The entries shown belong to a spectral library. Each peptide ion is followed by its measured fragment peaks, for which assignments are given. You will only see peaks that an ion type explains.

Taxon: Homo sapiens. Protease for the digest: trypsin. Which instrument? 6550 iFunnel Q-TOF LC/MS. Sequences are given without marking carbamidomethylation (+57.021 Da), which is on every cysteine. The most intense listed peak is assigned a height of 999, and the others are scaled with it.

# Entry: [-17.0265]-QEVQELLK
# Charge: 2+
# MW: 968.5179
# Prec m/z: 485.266
710.3218[136] "b6";
630.3801[546] "y5";
613.3505[154] "y5-NH3";
597.2466[422] "b5";
502.3226[192] "y4";
476.7557[386] "prec-NH3++";
373.2763[225] "y3";
365.2240[193] "y6++";
357.1725[432] "internal EVQ";
356.7137[307] "y6-NH3++";
312.1544[519] "a3";
260.1931[324] "y2";
147.1114[999] "y1";
129.1023[222] "y1-H2O"
Probability: 99%

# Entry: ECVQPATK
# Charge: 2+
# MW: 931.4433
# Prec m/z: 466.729
667.2800[18] "b6-H2O";
643.3742[109] "y6";
544.3034[307] "y5";
526.2957[46] "y5-H2O";
499.1919[214] "b4-H2O";
457.7222[25] "prec-H2O++";
416.2473[999] "y4";
402.2017[98] "y7++";
371.1353[187] "b3-H2O";
319.1957[82] "y3";
290.0792[138] "b2";
272.0674[154] "b2-H2O";
248.1579[50] "y2";
228.1305[31] "internal VQ"
Probability: 99%

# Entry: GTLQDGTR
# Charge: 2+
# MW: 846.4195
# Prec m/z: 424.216
689.3564[525] "y6";
672.3228[121] "y6-NH3";
656.2953[48] "b7-NH3";
576.2721[999] "y5";
448.2126[444] "y4";
430.2007[78] "y4-H2O";
415.2096[463] "prec-H2O++";
400.2214[152] "b4";
395.7019[113] "y7++";
387.1937[66] "y7-NH3++";
357.1742[112] "internal LQD";
345.1812[858] "y6++";
336.6648[98] "y6-NH3++";
333.1856[156] "y3";
288.6399[66] "y5++";
280.1242[79] "y5-NH3++";
272.1646[52] "b3";
254.1492[680] "b3-H2O";
242.1473[286] "internal LQ";
175.1162[50] "y1";
159.0754[178] "b2";
131.0799[164] "a2"
Probability: 99%